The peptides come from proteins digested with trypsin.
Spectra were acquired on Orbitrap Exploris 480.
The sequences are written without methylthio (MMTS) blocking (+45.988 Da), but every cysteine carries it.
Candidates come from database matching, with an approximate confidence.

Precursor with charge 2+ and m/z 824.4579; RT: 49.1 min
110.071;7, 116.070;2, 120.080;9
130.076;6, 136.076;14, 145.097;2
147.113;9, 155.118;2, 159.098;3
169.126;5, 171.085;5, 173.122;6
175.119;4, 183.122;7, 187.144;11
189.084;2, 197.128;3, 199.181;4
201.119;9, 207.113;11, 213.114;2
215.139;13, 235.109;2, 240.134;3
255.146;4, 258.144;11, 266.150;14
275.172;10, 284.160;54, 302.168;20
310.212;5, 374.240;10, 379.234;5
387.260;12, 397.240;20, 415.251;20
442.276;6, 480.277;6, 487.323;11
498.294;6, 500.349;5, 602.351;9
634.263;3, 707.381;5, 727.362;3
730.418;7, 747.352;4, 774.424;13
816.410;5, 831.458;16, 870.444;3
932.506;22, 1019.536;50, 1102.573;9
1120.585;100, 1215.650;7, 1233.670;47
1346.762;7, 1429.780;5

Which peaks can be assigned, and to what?
1120.59 is y10 | 284.16 is b3-H2O | 1019.54 is y9 | 1233.67 is y11 | 932.51 is y8 | 302.17 is b3 | 415.25 is b4 | 831.46 is y7 | 215.14 is internal TL | 387.26 is a4 | 187.14 is internal TL-CO | 487.32 is y4 | 258.14 is y2-NH3 | 374.24 is y3 | 275.17 is y2 | 147.11 is y1 | 602.35 is y5 | 1102.57 is y10-H2O | 1215.65 is y11-H2O | 1346.76 is y12 | 1429.78 is y13-H2O | 197.13 is internal TL-H2O

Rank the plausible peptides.
1. LSTLLTSTTQDLVQK (prob. 99%)

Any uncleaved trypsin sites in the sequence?
None.